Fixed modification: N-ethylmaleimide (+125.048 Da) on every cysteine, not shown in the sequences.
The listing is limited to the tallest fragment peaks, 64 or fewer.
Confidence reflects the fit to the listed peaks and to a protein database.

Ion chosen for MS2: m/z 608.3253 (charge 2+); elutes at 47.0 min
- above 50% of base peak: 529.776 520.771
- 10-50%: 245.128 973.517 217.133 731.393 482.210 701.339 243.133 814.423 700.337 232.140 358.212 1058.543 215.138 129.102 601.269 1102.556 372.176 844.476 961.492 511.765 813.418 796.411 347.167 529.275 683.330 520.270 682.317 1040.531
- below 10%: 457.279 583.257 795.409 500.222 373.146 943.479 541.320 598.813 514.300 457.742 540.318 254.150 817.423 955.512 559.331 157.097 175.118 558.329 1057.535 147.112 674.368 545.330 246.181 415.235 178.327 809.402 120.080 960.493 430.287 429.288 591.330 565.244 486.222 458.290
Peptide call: IEELGEEAVVK 99%
Mods: none; Theoretical neutral mass: 1214.6394 Da; Precursor mass error: -2.8 ppm; Precursor neutral mass: 1214.636 Da
Peak labels: 129.10 = y1-18, 147.11 = y1, 215.14 = a2, 243.13 = b2, 246.18 = y2, 372.18 = b3, 545.33 = y5, 674.37 = y6, 731.39 = y7, 844.48 = y8, 955.51 = y9-18, 973.52 = y9, 1102.56 = y10

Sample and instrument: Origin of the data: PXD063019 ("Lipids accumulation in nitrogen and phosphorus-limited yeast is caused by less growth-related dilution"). The study covers Yarrowia lipolytica and Rhodotorula toruloides. Sample conditions: strain: IFO0880; material: cells; method: label-free data-dependent acquisition, Orbitrap Fusion Lumos. The protease here was trypsin. The experiment used HCD for fragmentation.